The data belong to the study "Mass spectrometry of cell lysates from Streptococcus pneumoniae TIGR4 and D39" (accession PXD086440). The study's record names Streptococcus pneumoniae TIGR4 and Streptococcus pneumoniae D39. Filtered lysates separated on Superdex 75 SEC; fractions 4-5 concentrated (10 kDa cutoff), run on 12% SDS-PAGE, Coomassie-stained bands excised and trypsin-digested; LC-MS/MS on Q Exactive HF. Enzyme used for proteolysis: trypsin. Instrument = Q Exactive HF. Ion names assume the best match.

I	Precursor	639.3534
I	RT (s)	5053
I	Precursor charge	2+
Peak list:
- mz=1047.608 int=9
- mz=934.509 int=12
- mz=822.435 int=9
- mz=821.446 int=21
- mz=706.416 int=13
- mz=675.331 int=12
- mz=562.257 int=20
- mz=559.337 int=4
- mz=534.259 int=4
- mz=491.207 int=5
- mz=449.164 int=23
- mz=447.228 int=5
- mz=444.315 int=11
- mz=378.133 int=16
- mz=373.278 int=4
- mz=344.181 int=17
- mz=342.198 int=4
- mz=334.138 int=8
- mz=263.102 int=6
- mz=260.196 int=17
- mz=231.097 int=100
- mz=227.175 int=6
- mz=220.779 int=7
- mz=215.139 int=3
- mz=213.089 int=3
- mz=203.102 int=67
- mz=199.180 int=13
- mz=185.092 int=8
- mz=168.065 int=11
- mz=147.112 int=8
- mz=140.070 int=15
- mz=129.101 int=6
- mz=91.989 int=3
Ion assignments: 147.112: y1 +K | 260.196: y2 +L | 373.278: y3 +I | 444.315: y4 +A | 559.337: y5 +D | 706.416: y6 +F | 821.446: y7 +D | 934.509: y8 +L | 1047.608: y9 +L | 231.097: b2 +TE | 344.181: b3 +L | 129.101: y1-H2O | 213.089: b2-H2O | 203.102: a2 | 199.180: int. LL-CO | 227.175: int. LL | 263.102: int. DF | 334.138: int. FDA | 342.198: int. LLD | 449.164: int. DFDA
Candidate: TELLDFDAILK (firm)
Elemental formula: C59H96N12O19; Explained intensity: 75%; Backbone bonds with an ion: 9 of 10; Protein match: Serine hydroxymethyltransferase (glyA, Q04KR0); Taxon: Streptococcus pneumoniae